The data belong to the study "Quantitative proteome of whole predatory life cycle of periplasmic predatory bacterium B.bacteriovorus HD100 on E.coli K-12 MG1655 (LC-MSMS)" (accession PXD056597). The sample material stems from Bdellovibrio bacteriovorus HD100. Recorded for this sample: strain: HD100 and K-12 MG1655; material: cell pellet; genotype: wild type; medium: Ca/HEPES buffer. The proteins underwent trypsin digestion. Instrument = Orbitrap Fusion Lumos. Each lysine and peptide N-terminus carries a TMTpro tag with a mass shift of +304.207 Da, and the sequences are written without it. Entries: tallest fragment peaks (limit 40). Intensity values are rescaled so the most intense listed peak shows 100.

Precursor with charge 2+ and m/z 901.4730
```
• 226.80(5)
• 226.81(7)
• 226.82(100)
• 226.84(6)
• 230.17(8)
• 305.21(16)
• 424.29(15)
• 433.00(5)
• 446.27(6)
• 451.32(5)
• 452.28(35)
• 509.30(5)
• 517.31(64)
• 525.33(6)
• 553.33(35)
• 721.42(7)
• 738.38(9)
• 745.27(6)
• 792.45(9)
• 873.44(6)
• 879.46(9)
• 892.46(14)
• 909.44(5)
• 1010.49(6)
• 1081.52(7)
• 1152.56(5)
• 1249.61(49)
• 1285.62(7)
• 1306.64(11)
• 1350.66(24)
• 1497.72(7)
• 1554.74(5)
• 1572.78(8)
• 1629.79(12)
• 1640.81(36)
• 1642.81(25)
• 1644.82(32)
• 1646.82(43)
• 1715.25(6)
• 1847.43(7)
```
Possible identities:
#1 FTPAATYNDAGTIR (0.99)
Monoisotopic mass: 1800.9331 Da
Mass error: -0.9 ppm
Protein match: Protein glutaminase domain-containing protein (Bd2842, Q6MJD7)
Residues: 204-217
Neutral mass: 1800.931 Da
Stretches of unproven order: Y7-D9, G11-R14
Annotated peaks: {"446.27": "y4", "517.31": "y5 +A", "909.44": "y8 +YND", "1010.49": "y9 +T", "1081.52": "y10 +A", "1152.56": "y11 +A", "1249.61": "y12 +P", "1350.66": "y13 +T", "452.28": "b1 +F", "553.33": "b2 +T", "721.42": "b4 +PA", "792.45": "b5 +A", "1285.62": "b9", "1497.72": "b12-NH3", "424.29": "a1", "525.33": "a2", "892.46": "prec-H2O²⁺", "305.21": "cleaved tag"}